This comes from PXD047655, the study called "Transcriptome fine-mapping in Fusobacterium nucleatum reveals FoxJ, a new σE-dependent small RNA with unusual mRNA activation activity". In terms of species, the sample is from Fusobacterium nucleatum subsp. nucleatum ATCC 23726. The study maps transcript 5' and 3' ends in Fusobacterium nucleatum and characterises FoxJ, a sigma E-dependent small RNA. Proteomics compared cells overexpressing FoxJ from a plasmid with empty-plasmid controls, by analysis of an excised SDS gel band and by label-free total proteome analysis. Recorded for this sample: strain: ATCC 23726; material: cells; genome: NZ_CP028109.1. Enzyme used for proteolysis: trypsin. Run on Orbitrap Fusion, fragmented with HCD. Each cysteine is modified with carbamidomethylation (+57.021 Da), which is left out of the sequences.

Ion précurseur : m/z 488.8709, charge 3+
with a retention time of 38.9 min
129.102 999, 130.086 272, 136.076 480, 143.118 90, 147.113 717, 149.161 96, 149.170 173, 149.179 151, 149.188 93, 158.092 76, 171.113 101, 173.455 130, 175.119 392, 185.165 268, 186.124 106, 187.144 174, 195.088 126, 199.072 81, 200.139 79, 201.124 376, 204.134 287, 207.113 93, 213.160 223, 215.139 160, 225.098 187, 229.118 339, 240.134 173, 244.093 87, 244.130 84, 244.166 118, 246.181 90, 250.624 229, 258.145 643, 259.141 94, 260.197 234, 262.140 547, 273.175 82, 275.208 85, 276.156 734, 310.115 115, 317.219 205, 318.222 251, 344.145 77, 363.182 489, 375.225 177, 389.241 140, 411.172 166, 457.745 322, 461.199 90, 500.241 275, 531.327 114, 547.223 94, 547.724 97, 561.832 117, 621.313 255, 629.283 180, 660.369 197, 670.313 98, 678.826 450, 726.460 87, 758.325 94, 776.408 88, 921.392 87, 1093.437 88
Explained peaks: 136.076 [imm. Y]; 158.092 [y(1)-NH3]; 175.119 [y(1)]; 207.113 [a(2)]; 250.624 [y(4)++]; 310.115 [int(HGD)]; 363.182 [y(3)]; 461.199 [y(7)++]; 500.241 [y(4)]; 547.223 [y(9)++]; 547.724 [y(9)++ 13C]; 629.283 [y(5)]; 758.325 [y(6)]; 921.392 [y(7)]; 1093.437 [y(9)]
Peptide: FSHGDYEEHGMR
Match probability: 0.99
Modified residues: none | Calculated mass: 1463.5888 Da | Precursor mass error: +1.4 ppm | Share of listed intensity explained: 21% | Backbone bonds with an ion: 7 of 11 | Protein's organism: Fusobacterium nucleatum | Measured neutral mass: 1463.591 Da | Termini: one end was not made by the enzyme | Residues whose order the peaks leave open: F1-H3, G4-D5, G10-M11